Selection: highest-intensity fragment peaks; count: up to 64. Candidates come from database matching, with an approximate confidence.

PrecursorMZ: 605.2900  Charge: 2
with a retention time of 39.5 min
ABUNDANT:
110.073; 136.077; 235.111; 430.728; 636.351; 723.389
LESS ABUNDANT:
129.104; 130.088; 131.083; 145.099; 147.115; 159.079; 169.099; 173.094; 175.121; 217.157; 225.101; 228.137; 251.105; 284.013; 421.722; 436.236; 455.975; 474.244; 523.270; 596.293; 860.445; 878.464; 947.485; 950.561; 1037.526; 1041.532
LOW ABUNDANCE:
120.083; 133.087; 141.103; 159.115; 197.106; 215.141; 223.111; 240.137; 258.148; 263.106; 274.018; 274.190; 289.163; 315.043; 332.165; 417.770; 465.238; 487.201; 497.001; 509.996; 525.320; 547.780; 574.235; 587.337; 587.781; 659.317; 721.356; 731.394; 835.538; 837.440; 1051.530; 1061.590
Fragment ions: 175.121: y1, 289.163: y3, 436.236: y4, 523.270: y5, 636.351: y6, 723.389: y7, 860.445: y8, 430.728: y8++, 947.485: y9, 474.244: y9++, 547.780: y10++, 263.106: b2, 487.201: b4, 574.235: b5, 421.722: y8-H2O++, 465.238: y9-H2O++, 235.111: a2, 596.293: precursor-H2O++, 197.106: int(SH-CO), 225.101: int(SH), 110.073: H immonium, 120.083: F immonium
Best hit: DFSHSLSFGGR
Match probability: 99%
Mods: none
Molecular formula: C53H76N16O17
Intensity explained: 50%
Organism: Homo sapiens
Order not shown by the fragments: none

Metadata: Sampled organism(s): Homo sapiens. Fragmentation: HCD.